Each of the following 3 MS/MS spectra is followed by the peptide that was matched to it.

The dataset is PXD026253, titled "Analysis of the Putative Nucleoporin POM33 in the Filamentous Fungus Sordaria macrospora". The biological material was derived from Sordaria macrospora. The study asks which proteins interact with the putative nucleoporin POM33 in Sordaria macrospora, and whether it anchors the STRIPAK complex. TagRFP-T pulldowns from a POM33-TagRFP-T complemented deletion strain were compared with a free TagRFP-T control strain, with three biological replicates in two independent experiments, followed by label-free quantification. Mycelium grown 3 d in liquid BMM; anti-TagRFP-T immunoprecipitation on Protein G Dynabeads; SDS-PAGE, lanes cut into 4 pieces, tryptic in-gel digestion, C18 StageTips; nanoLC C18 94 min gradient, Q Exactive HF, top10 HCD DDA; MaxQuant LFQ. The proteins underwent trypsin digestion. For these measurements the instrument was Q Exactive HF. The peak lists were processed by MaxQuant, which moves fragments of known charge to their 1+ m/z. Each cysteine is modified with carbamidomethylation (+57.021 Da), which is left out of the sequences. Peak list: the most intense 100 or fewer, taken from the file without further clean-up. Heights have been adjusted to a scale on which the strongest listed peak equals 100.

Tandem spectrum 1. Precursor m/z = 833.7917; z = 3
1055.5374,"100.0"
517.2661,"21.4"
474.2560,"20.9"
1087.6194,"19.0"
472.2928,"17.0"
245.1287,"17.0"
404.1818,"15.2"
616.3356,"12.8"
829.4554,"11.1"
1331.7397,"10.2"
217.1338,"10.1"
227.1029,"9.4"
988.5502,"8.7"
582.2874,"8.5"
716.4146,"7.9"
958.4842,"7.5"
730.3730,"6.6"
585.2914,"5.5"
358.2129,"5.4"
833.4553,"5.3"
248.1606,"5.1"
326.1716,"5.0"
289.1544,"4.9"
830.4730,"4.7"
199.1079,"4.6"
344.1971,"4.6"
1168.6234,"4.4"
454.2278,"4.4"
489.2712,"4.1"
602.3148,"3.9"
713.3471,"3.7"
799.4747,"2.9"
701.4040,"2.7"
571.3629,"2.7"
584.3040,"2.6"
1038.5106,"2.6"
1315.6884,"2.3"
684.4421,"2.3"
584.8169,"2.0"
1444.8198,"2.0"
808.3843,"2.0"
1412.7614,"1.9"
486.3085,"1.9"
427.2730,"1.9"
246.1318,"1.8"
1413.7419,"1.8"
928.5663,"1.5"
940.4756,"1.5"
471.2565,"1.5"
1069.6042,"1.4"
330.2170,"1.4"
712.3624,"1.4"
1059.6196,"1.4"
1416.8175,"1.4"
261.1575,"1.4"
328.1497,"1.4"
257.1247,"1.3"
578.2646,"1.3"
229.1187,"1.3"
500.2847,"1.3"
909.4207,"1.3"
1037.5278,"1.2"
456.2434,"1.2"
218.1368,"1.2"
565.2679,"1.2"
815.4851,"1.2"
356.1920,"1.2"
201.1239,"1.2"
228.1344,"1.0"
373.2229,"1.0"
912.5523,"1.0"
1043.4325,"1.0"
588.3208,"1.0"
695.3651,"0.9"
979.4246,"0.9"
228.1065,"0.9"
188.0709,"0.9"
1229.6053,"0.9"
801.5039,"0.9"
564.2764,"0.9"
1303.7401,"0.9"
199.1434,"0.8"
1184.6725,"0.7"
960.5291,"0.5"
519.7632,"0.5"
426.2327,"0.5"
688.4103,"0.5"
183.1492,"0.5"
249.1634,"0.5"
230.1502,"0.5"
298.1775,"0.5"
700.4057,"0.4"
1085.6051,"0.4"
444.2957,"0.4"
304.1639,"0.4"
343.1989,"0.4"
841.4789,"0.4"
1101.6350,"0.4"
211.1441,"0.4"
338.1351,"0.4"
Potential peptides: {"(fo)-FLDLVKPFVPFLPEVQQPETK": "90%"}
Elemental formula: C121H183N25O32; Precursor error: +2.9 ppm; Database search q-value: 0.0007; From protein: Translocon Sec61/SecY plug domain-containing protein (SMACR_05120, A0A8S8ZMM1); Location: 6-26
Ions assigned:
  183.1492 LP-CO internal
  199.1079 PE-CO internal
  211.1441 LP internal
  217.1338 PF-CO internal
  218.1368 PF-CO internal iso1
  227.1029 PE internal
  228.1065 PE internal iso1
  228.1344 VQ internal
  229.1187 y4-NH3 2+
  230.1502 y2-H2O
  245.1287 PF internal
  246.1318 PF internal iso1
  248.1606 y2
  249.1634 y2 iso1
  257.1247 QQ internal
  261.1575 a2
  289.1544 b2
  326.1716 PEV internal
  328.1497 PET internal
  344.1971 PFV internal
  356.1920 VQQ internal
  358.2129 PFL internal
  373.2229 KPF internal
  404.1818 b3
  454.2278 PEVQ internal
  456.2434 y4-H2O
  472.2928 VKPF internal
  474.2560 y4
  489.2712 a4
  517.2661 b4
  519.7632 y9-NH3 2+
  582.2874 PEVQQ internal
  584.3040 y5-H2O
  584.8169 y10 2+
  585.2914 y5-NH3
  588.3208 PFVPF internal
  602.3148 y5
  616.3356 b5
  701.4040 PFVPFL internal
  712.3624 y6-H2O
  713.3471 y6-NH3
  730.3730 y6
  841.4789 b7
  940.4756 y8-H2O
  958.4842 y8
  988.5502 b8
  1037.5278 y9-H2O
  1038.5106 y9-NH3
  1055.5374 y9
  1059.6196 a9
  1069.6042 b9-H2O
  1087.6194 b9
  1168.6234 y10
  1184.6725 b10
  1303.7401 a11
  1315.6884 y11
  1331.7397 b11
  1444.8198 b12

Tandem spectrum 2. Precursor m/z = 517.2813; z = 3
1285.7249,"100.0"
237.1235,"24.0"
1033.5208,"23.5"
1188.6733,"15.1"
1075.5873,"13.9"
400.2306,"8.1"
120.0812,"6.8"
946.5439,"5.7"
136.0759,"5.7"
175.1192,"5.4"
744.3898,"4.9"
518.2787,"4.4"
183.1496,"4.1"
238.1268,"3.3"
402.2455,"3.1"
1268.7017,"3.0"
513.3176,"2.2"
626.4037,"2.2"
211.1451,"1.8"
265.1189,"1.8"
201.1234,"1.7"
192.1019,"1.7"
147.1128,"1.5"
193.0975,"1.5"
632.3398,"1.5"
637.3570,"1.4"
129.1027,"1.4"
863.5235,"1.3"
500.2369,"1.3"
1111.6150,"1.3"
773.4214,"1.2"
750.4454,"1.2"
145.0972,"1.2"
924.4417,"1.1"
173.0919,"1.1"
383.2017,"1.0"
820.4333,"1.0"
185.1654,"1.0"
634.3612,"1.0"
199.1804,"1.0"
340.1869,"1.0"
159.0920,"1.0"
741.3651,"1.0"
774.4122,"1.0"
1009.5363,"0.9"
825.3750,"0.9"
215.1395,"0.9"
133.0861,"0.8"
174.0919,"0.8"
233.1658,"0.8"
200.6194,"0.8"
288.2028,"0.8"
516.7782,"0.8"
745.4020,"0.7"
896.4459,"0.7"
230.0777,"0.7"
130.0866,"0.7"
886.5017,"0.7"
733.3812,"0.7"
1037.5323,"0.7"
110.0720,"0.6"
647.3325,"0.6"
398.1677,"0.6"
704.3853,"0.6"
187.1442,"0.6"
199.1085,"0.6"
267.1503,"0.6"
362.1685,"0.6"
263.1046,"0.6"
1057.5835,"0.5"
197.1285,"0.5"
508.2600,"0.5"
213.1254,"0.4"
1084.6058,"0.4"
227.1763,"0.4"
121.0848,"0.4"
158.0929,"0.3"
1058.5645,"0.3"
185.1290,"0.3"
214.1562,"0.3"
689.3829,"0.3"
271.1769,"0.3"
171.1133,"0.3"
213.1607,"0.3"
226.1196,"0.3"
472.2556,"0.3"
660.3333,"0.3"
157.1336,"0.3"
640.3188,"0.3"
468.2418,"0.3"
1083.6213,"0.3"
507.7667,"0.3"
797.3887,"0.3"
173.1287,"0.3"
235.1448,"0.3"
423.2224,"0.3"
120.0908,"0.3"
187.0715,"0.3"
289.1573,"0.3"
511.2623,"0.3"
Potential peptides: {"TYPLEGAAVLLPQR with a sodium ion in place of a proton (+21.982 Da) (unlocalised)": "90%"}
From protein: WSC domain-containing protein (SMACR_04850, A0A8S8ZXU5); Location: 613-626
Ions assigned:
  136.0759 immonium Y
  158.0929 y1-NH3
  171.1133 AV internal
  175.1192 y1
  183.1496 PL-CO internal
  185.1654 VL-CO internal
  199.1804 LL-CO internal
  200.6194 y3 2+
  211.1451 PL internal
  213.1607 VL internal
  226.1196 PQ internal
  227.1763 LL internal
  237.1235 a2
  238.1268 a2 iso1
  265.1189 b2
  362.1685 b3
  383.2017 y3-NH3
  400.2306 y3
  513.3176 y4
  626.4037 y5
  634.3612 y12-H2O 2+
  825.3750 b8
  896.4459 a9
  924.4417 b9
  1009.5363 a10
  1037.5323 b10
  1057.5835 y10-H2O
  1058.5645 y10-NH3
  1075.5873 y10
  1188.6733 y11
  1268.7017 y12-NH3
  1285.7249 y12

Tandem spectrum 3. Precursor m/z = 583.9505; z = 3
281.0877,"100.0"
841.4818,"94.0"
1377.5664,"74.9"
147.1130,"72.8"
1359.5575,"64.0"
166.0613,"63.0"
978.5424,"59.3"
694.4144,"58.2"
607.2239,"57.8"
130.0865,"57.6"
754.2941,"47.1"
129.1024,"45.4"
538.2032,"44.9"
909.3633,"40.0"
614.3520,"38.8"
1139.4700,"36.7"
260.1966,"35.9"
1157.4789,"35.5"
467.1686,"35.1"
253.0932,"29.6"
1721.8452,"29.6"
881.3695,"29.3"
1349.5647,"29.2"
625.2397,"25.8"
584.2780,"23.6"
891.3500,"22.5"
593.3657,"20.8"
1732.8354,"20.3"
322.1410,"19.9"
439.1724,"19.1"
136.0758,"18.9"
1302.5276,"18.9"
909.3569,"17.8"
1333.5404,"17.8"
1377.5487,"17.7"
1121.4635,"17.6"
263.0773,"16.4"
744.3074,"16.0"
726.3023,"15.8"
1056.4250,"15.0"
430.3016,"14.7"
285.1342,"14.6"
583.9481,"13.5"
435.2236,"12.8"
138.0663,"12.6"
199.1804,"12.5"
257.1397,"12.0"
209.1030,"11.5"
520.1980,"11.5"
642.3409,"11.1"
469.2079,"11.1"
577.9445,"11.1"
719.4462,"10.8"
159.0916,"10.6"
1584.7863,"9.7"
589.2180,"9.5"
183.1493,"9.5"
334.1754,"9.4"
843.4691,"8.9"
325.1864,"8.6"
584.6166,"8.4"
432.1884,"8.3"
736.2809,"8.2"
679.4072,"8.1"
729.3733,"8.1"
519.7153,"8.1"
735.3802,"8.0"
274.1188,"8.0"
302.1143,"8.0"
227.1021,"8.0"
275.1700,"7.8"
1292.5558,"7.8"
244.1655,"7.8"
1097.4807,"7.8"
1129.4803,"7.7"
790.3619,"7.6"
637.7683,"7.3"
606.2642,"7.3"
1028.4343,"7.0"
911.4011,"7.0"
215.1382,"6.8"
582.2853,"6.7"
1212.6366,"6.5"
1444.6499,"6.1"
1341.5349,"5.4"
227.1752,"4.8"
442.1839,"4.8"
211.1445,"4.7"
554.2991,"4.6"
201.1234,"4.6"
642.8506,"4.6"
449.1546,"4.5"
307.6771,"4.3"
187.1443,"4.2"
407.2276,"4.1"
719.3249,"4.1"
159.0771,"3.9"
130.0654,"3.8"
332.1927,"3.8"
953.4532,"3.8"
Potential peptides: {"(fo)-HDWASFHFTYGLIK": "90%"}
Elemental formula: C85H112N20O21; Precursor error: -0.8 ppm; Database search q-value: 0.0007; From protein: sphingolipid C(9)-methyltransferase (SMACR_02133, A0A8S8ZW78); Location: 172-185
Ions assigned:
  129.1024 y1-H2O
  130.0865 y1-NH3
  136.0758 immonium Y
  138.0663 a1
  147.1130 y1
  159.0771 AS internal
  159.0916 immonium W
  166.0613 b1
  187.1443 y3 2+
  199.1804 LI-CO internal
  227.1752 LI internal
  253.0932 a2
  257.1397 FH-CO internal
  260.1966 y2
  263.0773 b2-H2O
  274.1188 DW-CO internal
  281.0877 b2
  285.1342 FH internal
  302.1143 DW internal
  322.1410 TYG internal
  334.1754 YGL internal
  430.3016 y4
  435.2236 TYGL internal
  439.1724 a3
  449.1546 b3-H2O
  467.1686 b3
  469.2079 FTYG internal
  519.7153 b8-H2O 2+
  520.1980 b4-H2O
  538.2032 b4
  554.2991 y9-H2O 2+
  577.9445 parent-H2O 3+
  583.9481 parent 3+
  584.2780 parent 3+ iso1
  584.6166 parent 3+ iso2
  593.3657 y5
  607.2239 b5-H2O
  625.2397 b5
  642.3409 y11 2+
  694.4144 y6
  735.3802 y12 2+
  754.2941 b6-H2O
  841.4818 y7
  881.3695 a7
  891.3500 b7-H2O
  909.3633 b7
  978.5424 y8
  1028.4343 a8
  1056.4250 b8
  1129.4803 a9
  1139.4700 b9-H2O
  1157.4789 b9
  1212.6366 y10
  1302.5276 b10-H2O
  1349.5647 a11
  1359.5575 b11-H2O
  1377.5664 b11
  1584.7863 y13